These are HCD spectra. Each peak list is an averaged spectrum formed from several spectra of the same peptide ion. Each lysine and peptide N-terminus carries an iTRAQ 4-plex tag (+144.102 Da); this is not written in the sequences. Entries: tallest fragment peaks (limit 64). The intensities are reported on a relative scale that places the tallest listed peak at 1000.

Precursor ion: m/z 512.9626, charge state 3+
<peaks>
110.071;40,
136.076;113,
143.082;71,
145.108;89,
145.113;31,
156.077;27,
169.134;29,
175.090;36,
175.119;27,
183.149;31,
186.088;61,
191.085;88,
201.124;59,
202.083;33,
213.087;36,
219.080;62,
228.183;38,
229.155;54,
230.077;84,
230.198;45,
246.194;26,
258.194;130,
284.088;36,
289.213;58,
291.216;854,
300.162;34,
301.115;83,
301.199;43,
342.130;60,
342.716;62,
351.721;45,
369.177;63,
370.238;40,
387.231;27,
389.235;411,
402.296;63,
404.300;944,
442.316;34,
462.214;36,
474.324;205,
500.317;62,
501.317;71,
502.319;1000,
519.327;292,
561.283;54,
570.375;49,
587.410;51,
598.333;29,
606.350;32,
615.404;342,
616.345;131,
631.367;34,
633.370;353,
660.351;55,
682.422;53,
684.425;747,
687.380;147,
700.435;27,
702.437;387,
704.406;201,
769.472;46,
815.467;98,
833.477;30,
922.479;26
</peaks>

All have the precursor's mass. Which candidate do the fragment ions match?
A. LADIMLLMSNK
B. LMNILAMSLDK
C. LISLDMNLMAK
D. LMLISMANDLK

Option D. The counts of b and y ions that match are 2 for A, 6 for B, 2 for C and 12 for D.

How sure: near certain, 99%
Assignments:
m/z 291.216: y1 +K
m/z 404.300: y2 +L
m/z 519.327: y3 +D
m/z 633.370: y4 +N
m/z 704.406: y5 +A
m/z 922.479: y7 +SM
m/z 258.194: b1 +L
m/z 389.235: b2 +M
m/z 502.319: b3 +L
m/z 615.404: b4 +I
m/z 702.437: b5 +S
m/z 833.477: b6 +M
m/z 501.317: y3-H2O
m/z 616.345: y4-NH3
m/z 687.380: y5-NH3
m/z 684.425: b5-H2O
m/z 815.467: b6-H2O
m/z 230.198: a1
m/z 474.324: a3
m/z 587.410: a4
m/z 186.088: internal AN
m/z 191.085: internal SM-CO
m/z 201.124: internal IS
m/z 202.083: internal ND-CO
m/z 219.080: internal SM
m/z 230.077: internal ND
m/z 301.115: internal AND
m/z 145.108: intact tag